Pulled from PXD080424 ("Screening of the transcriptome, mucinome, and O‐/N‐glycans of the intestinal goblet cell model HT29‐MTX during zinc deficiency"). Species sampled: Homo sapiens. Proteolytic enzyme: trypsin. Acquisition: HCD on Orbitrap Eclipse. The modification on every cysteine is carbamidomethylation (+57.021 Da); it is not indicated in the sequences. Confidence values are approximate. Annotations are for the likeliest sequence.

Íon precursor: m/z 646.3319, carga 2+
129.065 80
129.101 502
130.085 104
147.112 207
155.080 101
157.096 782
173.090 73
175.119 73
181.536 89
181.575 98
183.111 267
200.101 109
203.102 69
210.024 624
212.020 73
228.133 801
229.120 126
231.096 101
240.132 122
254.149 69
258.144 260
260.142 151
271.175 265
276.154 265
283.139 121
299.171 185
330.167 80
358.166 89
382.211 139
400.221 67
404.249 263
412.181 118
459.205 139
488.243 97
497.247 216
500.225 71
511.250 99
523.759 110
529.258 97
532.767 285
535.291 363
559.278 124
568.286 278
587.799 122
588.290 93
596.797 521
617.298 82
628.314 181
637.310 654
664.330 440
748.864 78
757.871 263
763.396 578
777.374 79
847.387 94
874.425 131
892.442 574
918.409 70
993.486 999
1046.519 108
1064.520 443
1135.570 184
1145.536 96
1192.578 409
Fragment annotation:
mz,ion
147.112,y1
276.154,y2
892.442,y8
993.486,y9
497.247,y9(2+)
1064.520,y10
532.767,y10(2+)
228.133,b2
299.171,b3
400.221,b4
1145.536,b11
129.101,y1-H2O
130.085,y1-NH3
258.144,y2-H2O
874.425,y8-H2O
488.243,y9-H2O(2+)
1046.519,y10-H2O
523.759,y10-H2O(2+)
382.211,b4-H2O
271.175,a3
Top hit: QVATDALVAM[+15.9949]EK (prob. 60%)